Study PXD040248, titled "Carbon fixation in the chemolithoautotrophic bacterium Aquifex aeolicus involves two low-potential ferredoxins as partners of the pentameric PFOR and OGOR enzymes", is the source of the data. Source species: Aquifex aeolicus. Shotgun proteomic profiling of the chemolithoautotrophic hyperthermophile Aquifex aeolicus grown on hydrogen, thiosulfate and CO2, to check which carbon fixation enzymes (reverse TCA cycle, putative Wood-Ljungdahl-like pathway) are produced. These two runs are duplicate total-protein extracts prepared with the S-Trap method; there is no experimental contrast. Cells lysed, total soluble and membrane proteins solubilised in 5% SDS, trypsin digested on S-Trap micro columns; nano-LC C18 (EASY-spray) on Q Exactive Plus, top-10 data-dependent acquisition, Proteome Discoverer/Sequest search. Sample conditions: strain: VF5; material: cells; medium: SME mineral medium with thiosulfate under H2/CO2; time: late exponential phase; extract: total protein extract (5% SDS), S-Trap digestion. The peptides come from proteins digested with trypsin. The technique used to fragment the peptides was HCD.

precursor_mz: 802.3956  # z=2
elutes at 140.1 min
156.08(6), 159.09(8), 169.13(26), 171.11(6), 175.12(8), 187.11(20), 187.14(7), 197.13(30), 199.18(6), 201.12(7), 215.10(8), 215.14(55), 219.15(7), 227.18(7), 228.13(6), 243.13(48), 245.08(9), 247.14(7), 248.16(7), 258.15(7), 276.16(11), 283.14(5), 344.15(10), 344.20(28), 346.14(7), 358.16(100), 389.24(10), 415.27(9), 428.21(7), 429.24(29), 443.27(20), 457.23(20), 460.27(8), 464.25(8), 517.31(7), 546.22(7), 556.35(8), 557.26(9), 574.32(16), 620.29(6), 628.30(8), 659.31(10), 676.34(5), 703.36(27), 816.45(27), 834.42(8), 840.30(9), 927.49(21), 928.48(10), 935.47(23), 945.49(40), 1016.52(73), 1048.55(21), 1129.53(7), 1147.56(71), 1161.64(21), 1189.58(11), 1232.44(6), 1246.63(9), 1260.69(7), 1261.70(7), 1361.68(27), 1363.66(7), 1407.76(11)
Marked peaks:
y2 +EK	276.16
y3 +I	389.24
y4 +A	460.27
y5 +N	574.32
y6 +E	703.36
y7 +I	816.45
y8 +E	945.49
y9 +A	1016.52
y10 +M	1147.56
y11 +V	1246.63
b2 +LE	243.13
b3 +D	358.16
b4 +V	457.23
b6 +MA	659.31
y2-H2O	258.15
y8-H2O 2+	464.25
a2	215.14
a4	429.24
internal-DV-CO	187.11
internal-DV	215.10
internal-ED	245.08
internal-EDV	344.15
internal-DVM	346.14
internal-IENA	428.21
Ranked matches:
1. LEDVMAEIENAIEK - secure
Molecular formula: C68H114N16O26S; Error: -2.8 ppm; Intensity explained: 59%; Backbone bonds with an ion: 11 of 13; Stretches of unproven order: L1-E2, E13-K14